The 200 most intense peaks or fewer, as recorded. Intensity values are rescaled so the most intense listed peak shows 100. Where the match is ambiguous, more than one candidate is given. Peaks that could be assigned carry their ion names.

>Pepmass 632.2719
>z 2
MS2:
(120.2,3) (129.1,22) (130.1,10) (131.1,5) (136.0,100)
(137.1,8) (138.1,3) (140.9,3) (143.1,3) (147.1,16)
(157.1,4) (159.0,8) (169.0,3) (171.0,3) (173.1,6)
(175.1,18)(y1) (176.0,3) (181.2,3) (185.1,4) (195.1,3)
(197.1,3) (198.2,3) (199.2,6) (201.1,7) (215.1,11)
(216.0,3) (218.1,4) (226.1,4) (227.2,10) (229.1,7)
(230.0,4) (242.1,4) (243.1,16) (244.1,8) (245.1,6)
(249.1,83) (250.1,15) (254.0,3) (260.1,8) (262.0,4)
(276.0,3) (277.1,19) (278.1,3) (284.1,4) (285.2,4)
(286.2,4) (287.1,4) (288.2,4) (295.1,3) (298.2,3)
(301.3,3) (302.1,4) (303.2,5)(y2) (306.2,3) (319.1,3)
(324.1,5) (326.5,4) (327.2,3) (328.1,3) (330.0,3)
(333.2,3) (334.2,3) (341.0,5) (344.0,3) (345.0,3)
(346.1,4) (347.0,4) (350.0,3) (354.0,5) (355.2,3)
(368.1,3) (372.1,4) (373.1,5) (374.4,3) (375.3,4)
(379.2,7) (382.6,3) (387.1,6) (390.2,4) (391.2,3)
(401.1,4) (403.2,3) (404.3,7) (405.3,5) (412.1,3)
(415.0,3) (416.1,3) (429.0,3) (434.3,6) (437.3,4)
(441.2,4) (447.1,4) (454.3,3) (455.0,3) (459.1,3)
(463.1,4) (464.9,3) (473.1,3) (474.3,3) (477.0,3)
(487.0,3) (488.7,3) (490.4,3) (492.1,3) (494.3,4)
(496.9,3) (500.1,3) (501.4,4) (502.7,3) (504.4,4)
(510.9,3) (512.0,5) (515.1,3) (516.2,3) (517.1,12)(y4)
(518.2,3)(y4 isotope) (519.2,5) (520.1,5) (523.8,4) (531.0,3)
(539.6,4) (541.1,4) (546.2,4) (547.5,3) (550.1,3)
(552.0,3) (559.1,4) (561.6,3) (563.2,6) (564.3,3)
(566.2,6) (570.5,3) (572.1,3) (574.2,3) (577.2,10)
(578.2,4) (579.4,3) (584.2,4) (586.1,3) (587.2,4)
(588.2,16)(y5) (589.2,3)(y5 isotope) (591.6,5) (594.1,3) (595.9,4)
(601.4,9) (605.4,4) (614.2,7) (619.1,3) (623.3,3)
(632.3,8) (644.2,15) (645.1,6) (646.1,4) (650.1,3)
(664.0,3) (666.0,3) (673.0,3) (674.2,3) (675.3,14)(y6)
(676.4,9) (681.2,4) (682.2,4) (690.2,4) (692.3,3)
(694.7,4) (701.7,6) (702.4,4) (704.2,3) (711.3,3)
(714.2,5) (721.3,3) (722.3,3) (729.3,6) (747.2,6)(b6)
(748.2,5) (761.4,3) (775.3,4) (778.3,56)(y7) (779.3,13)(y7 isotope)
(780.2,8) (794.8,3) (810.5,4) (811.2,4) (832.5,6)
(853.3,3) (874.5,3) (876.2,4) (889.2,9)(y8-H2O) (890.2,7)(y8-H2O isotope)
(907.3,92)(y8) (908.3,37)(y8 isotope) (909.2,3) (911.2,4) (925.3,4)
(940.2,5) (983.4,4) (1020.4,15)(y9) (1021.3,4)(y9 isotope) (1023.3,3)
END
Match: Y(ph)LECSALTQR (almost certain, 98%)
Modifications: phosphorylation on Y1
Chemical formula: C50H83N14O20PS
Mass error: -5.8 ppm
Precursor neutral mass: 1262.529 Da
Residues the ladder does not order: L7-T8

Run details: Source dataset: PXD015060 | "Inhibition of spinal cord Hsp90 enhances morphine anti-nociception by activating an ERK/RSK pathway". The sample is from Mus musculus. Sample conditions: material: spinal cord lysate; extract: SDS-PAGE gel slice, in-gel trypsin digest. Mass spectrometer used: Orbitrap Fusion Lumos. Fragments were measured at unit resolution, so match them within 0.5 m/z.